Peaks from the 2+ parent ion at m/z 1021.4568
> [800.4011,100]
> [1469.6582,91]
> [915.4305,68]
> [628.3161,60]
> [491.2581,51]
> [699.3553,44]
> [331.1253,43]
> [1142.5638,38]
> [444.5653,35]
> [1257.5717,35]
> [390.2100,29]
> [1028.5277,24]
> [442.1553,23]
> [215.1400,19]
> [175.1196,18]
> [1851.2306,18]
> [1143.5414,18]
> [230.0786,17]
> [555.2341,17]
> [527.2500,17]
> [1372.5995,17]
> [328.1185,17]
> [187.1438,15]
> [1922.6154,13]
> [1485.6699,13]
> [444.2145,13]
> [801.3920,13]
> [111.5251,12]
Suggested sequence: LTGGDEPDDNLDTAHTTNR
How sure: almost certain, 99%
Alternatives: none close
Formula: C81H128N26O36
Calculated monoisotopic mass: 2040.8985 Da
Matched intensity: 82%
Backbone bonds with an ion: 14 of 18
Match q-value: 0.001
Protein: Tubulin-like protein CetZ1 (cetZ1, D4GVD7)
Taxon: Haloferax volcanii
Measured neutral mass: 2040.899 Da
Order not fixed by the main ion series: L1-T2, G3-D5, T17-N18
Fragment annotation:
175.1196	y1
187.1438	a2
215.1400	b2
230.0786	internal-DN
331.1253	internal-TGGD
390.2100	y3
442.1553	internal-PDDN
444.2145	b5
491.2581	y4
555.2341	b6-18
628.3161	y5
699.3553	y6
800.4011	y7
915.4305	y8
1028.5277	y9
1142.5638	y10
1257.5717	y11
1372.5995	y12
1469.6582	y13

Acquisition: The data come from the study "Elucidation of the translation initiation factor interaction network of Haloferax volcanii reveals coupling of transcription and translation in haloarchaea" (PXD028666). Sample: Haloferax volcanii. The study maps the protein-protein interaction network of archaeal translation initiation factors and RNA polymerase subunits in Haloferax volcanii. N-terminally His6-tagged baits were overproduced in deletion or wild-type strains, affinity isolated under high salt, and co-isolated proteins identified by LC-MS/MS, with DHFR-overproducing and empty-vector strains as negative controls, in three biological replicates. The sample: material: cytoplasmic extract, nickel affinity eluate; extract: His6-tag co-affinity isolation, tryptic digest. Cleavage enzyme: trypsin. Instrument: LTQ Orbitrap Velos; fragmentation: HCD.